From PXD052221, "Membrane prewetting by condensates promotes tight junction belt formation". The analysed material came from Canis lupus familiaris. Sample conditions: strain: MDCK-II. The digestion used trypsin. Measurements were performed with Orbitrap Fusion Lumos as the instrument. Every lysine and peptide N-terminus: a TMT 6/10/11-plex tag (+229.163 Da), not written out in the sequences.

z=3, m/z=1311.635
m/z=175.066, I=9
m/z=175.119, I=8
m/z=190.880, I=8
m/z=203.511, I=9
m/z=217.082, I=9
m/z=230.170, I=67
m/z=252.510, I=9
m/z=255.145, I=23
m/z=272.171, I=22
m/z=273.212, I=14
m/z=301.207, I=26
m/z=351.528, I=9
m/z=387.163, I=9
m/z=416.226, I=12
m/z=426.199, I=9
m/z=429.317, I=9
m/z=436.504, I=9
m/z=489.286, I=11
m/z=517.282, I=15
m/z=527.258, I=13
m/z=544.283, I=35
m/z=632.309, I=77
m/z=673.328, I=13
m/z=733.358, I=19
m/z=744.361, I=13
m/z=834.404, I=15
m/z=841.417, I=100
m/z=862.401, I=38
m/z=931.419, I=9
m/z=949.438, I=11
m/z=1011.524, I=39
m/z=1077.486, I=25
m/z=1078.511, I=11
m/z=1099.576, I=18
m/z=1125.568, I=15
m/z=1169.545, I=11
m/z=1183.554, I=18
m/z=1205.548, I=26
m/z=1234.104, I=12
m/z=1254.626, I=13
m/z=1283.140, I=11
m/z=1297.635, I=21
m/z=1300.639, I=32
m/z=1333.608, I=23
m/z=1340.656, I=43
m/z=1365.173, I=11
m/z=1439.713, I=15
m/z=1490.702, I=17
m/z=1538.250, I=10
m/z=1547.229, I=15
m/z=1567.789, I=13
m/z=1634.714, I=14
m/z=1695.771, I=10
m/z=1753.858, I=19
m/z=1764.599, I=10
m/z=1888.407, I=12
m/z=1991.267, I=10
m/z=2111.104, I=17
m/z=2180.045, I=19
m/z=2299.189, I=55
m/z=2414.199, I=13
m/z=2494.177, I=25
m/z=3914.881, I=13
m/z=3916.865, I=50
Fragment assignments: 175.119 [y1 +R], 272.171 [y2 +P], 416.226 [y4 +GS], 544.283 [y5 +Q], 673.328 [y6 +E], 744.361 [y7 +A], 841.417 [y8 +P], 1011.524 [y10 +GL], 1125.568 [y11 +N], 1340.656 [y13 +SQ], 1439.713 [y14 +V], 1567.789 [y15 +Q], 1753.858 [y17 +GE], 2111.104 [y18 +K], 1099.576 [y19²⁺ +S], 2299.189 [y20 +T], 2414.199 [y21 +D], 1300.639 [y22²⁺ +W], 301.207 [b1 +A], 517.282 [b3 +SE], 632.309 [b4 +D], 733.358 [b5 +T], 862.401 [b6 +E], 949.438 [b7 +S], 1077.486 [b8 +Q], 1205.548 [b9 +Q], 1333.608 [b10 +Q], 1634.714 [b12 +WD], 2180.045 [b15 +TSK], 1183.554 [b17²⁺ +GE], 2494.177 [b18 +Q], 255.145 [y2-NH3], 527.258 [y5-NH3], 931.419 [b7-H2O], 273.212 [a1], 489.286 [a3], 834.404 [a6], 217.082 [int(SE)], 387.163 [int(SQNG)], 426.199 [int(PAEQ)], 230.170 [cleaved tag]
Peptide: ASEDTESQQQWDTSKGEQVSQNGLPAEQGSPR
Chance of being right: 99%
Also possible: nothing close
Chemical formula: C157[13C]8H260N46[15N]2O63 | Calculated mass: 3931.8826 Da | Backbone bonds with an ion: 26 of 31 | Observed mass: 3931.883 Da | Stretches of unproven order: S2-E3, G16-E17, S20-Q21, G23-L24, G29-S30